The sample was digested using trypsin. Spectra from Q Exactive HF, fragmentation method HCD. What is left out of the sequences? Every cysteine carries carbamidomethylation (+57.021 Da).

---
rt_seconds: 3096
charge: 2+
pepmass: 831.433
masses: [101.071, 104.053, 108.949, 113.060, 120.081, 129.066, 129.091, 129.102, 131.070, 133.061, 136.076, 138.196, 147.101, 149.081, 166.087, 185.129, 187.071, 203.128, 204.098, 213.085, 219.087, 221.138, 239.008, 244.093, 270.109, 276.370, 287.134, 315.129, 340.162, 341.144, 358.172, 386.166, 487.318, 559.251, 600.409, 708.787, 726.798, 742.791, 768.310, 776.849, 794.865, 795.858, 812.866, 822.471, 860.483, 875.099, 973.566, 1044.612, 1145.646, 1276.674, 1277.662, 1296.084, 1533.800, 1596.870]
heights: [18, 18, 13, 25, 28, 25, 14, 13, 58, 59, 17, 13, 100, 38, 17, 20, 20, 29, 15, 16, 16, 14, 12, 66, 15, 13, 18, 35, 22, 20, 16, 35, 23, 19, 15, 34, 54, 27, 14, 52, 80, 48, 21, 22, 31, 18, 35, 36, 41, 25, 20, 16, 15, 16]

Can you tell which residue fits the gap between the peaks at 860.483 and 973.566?
The match is leucine or isoleucine (L/I): gap 113.083, residue mass 113.084.

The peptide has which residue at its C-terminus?
Lysine [K].

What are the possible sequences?
GADAAMTAIEMINLIK
Conf.: 0.99

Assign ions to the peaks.
244.09 (b3), 1145.65 (y10), 1044.61 (y9), 973.57 (y8), 386.17 (b5), 315.13 (b4), 860.48 (y7), 129.07 (b2), 487.32 (y4), 101.07 (a2), 287.13 (a4), 104.05 (Imm-M), 358.17 (a5), 600.41 (y5), 1533.80 (y14), 129.10 (y1-H2O)